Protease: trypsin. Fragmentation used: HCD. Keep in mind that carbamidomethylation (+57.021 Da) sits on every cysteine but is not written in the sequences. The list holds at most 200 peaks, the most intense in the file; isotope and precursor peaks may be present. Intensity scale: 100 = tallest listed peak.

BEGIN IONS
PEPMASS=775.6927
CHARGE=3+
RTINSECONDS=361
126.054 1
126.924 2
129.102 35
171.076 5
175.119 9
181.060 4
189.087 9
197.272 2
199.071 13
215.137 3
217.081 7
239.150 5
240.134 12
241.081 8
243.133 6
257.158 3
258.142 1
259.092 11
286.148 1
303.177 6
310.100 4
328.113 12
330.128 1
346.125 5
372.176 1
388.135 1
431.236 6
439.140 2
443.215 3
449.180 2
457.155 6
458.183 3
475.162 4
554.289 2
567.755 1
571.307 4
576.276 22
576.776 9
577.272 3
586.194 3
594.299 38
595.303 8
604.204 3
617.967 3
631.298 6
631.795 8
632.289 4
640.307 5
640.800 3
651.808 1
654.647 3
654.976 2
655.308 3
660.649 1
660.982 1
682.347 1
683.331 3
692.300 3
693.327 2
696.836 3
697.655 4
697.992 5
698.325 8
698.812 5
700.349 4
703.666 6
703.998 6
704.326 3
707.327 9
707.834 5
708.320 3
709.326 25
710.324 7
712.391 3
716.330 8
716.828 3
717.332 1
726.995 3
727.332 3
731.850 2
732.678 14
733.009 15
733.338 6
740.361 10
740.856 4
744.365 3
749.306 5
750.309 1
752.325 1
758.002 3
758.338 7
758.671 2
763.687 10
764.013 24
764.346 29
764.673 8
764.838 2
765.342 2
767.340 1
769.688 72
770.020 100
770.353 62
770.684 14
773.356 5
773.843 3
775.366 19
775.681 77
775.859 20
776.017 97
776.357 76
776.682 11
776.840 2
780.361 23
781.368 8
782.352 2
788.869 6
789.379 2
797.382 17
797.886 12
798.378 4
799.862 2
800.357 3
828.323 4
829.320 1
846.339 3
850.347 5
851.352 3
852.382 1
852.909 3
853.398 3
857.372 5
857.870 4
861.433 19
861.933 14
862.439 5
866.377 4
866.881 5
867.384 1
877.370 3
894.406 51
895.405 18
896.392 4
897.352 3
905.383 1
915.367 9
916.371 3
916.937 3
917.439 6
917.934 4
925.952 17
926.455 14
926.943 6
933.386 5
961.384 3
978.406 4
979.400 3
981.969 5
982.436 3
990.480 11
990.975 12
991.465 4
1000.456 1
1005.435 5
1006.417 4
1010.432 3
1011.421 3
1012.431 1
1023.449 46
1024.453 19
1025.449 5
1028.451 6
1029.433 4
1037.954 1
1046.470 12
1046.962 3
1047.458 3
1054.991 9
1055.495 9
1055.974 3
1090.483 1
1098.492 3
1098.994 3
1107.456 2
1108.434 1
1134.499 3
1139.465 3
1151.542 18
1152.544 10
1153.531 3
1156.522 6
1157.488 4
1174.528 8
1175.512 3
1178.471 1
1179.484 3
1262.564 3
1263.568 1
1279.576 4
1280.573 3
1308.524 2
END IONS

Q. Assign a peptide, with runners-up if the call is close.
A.
1. ESEEEKNSLQKENADYQQR	0.99

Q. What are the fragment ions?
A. y1 = 175.119, a2 = 189.087, b2-H2O = 199.071, b2 = 217.081, internal EE-H2O = 241.081, internal EE = 259.092, y2-NH3 = 286.148, y2 = 303.177, b3-H2O = 328.113, b3 = 346.125, internal EEE = 388.135, y3 = 431.236, b4-H2O = 457.155, b8-H2O++ = 458.183, b4 = 475.162, y9-NH3++ = 567.755, y9++ = 576.276, y9++ isotope = 576.776, y9++ 2nd isotope = 577.272, b5-H2O = 586.194, y4 = 594.299, y4 isotope = 595.303, b5 = 604.204, y10-H2O++ = 631.298, y10-NH3++ = 631.795, y10++ = 640.307, b11++ = 651.808, y16+++ = 660.649, y16+++ isotope = 660.982, y5-NH3 = 692.300, y11++ = 696.836, y17+++ = 703.666, y17+++ isotope = 703.998, y17+++ 2nd isotope = 704.326, b12-H2O++ = 707.327, b12-H2O++ isotope = 707.834, y5 = 709.326, y5 isotope = 710.324, b12++ = 716.330, b12++ isotope = 716.828, b12++ 2nd isotope = 717.332, y12-NH3++ = 731.850, y18+++ = 732.678, y18+++ isotope = 733.009, y18+++ 2nd isotope = 733.338, y12++ = 740.361, y12++ isotope = 740.856, b13-NH3++ = 764.838, b13-NH3++ isotope = 765.342, parent-H2O+++ = 769.688, parent-H2O+++ isotope = 770.020, parent-H2O+++ 2nd isotope = 770.353, parent-H2O+++ 3rd isotope = 770.684, b13++ = 773.356, y6 = 780.361, y6 isotope = 781.368, y13-NH3++ = 788.869, y13++ = 797.382, y13++ isotope = 797.886, b14-H2O++ = 799.862, b14-NH3++ = 800.357, b7-H2O = 828.323, b7-H2O isotope = 829.320, b7 = 846.339, y14-NH3++ = 852.909, b15-H2O++ = 857.372, b15-H2O++ isotope = 857.870, y14++ = 861.433, y14++ isotope = 861.933, y14++ 2nd isotope = 862.439, b15++ = 866.377, b15++ isotope = 866.881, b15++ 2nd isotope = 867.384, y7-NH3 = 877.370, y7 = 894.406, y7 isotope = 895.405, a8 = 905.383, b8-H2O = 915.367, b8-H2O isotope = 916.371, y15-H2O++ = 916.937, y15-NH3++ = 917.439, y15-NH3++ isotope = 917.934, y15++ = 925.952, y15++ isotope = 926.455, b8 = 933.386, y16-NH3++ = 981.969, y16++ = 990.480, y16++ isotope = 990.975, y8-H2O = 1005.435, y8-NH3 = 1006.417, y8 = 1023.449, y8 isotope = 1024.453, y8 2nd isotope = 1025.449, b9-H2O = 1028.451, b9-NH3 = 1029.433, b9 = 1046.470, y17++ = 1054.991, y17++ isotope = 1055.495, y9-NH3 = 1134.499, y9 = 1151.542, y9 isotope = 1152.544, b10-H2O = 1156.522, b10-NH3 = 1157.488, b10 = 1174.528, y10-NH3 = 1262.564, y10-NH3 isotope = 1263.568